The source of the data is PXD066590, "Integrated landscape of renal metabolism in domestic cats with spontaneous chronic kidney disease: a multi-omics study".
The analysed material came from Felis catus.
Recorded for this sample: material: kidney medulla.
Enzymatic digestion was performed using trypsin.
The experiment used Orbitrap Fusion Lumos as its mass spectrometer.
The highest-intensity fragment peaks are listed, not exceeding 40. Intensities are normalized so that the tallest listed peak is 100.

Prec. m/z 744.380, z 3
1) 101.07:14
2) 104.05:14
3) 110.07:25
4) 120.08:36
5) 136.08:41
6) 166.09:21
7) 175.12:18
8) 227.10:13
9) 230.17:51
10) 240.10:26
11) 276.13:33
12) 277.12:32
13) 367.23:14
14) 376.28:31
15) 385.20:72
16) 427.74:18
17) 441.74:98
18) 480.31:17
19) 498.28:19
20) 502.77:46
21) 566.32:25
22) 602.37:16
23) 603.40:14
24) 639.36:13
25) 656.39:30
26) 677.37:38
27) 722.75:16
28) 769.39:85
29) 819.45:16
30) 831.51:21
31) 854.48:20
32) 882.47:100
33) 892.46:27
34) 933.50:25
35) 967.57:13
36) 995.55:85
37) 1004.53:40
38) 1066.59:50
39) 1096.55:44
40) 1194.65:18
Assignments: 101.07: Imm-Q; 104.05: Imm-M; 120.08: Imm-F; 136.08: Imm-Y; 175.12: y1; 230.17: whole tag; 639.36: b4-NH3; 656.39: b4; 677.37: y6; 819.45: b5; 892.46: y8; 933.50: b6; 1004.53: b7; 1096.55: y10
Top hit: (tmt)-LQQGYNAMGFSQGGQFLR 0.90
PTMs: a TMT 6/10/11-plex tag on the N-terminus; Chemical formula: C96[13C]4H152N27[15N]O28S; Bond coverage: 8 of 17; Source protein: Palmitoyl-protein thioesterase 1 (PPT1, A0ABI8AIZ6); Residues: 105-122; Organism: Felis catus